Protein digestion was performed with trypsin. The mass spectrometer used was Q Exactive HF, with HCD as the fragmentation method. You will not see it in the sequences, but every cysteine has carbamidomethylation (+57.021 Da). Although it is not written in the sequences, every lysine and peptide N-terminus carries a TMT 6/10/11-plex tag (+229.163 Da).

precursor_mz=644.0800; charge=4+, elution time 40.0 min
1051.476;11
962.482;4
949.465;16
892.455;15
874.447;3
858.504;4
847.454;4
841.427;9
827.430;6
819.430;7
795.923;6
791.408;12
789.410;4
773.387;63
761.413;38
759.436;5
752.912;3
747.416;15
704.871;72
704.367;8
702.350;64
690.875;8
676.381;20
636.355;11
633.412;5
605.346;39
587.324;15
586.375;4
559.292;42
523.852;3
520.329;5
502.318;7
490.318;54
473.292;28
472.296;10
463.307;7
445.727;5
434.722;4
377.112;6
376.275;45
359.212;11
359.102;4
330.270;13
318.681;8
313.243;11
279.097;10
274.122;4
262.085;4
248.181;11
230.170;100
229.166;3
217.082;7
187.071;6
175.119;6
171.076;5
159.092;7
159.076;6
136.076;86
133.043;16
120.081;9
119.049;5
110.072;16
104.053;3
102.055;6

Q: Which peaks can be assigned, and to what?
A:
376.275 → y1 +K
490.318 → y2 +N
605.346 → y3 +D
676.381 → y4 +A
791.408 → y5 +D
892.455 → y6 +T
819.430 → y10(2+)
359.212 → b1 +E
472.296 → b2 +I
587.324 → b3 +D
702.350 → b4 +D
773.387 → b5 +A
1051.476 → b7 +YN[Deamidated]
704.871 → b8(2+) +K
761.413 → b9(2+) +L
841.427 → b10(2+) +C
949.465 → b12(2+) +TD
473.292 → y2-NH3
874.447 → y6-H2O
159.076 → internal DA-CO
187.071 → internal DA
217.082 → internal TD
262.085 → internal CT
274.122 → internal LC
279.097 → internal YN[Deamidated]
359.102 → internal CTD-H2O
377.112 → internal CTD
586.375 → internal N[Deamidated]KL
636.355 → internal YN[Deamidated]K
102.055 → Imm-E
133.043 → Imm-C(cam)
136.076 → Imm-Y
230.170 → whole tag

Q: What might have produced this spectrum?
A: EIDDAYN[Deamidated]KLCTDADNK
Probability correct: 0.99
Alternatives: none found